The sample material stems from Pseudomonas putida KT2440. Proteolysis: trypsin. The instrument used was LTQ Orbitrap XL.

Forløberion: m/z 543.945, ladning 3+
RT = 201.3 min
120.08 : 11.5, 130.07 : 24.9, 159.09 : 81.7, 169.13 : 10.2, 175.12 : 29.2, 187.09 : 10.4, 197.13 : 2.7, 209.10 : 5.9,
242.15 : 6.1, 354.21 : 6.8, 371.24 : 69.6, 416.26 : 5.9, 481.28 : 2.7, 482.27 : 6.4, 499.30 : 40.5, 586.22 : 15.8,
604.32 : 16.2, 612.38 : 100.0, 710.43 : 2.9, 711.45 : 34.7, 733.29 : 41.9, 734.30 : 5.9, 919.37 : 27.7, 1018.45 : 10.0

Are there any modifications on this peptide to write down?
None.

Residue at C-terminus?
Arginine (R).

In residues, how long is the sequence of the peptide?
Residues: 13.

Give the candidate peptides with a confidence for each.
AHDFDFWVLQPVR - 0.99

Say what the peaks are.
[(120.08, "F immonium"), (159.09, "W immonium"), (169.13, "int. PV-CO"), (175.12, "y1+"), (197.13, "int. PV"), (209.10, "b2+"), (242.15, "int. LQ"), (354.21, "y3-NH3+"), (371.24, "y3+"), (481.28, "y4-H2O+"), (482.27, "y4-NH3+"), (499.30, "y4+"), (586.22, "b5+"), (612.38, "y5+"), (711.45, "y6+"), (733.29, "b6+"), (919.37, "b7+"), (1018.45, "b8+")]

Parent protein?
Heme iron utilization protein (PP_1358, Q88N58), residues 141 to 153.

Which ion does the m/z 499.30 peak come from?
The ion y4+ gives the peak at m/z 499.30; it corresponds to the last 4 residues (QPVR), charge 1+.

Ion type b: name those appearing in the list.
b2, b5, b6, b7 and b8.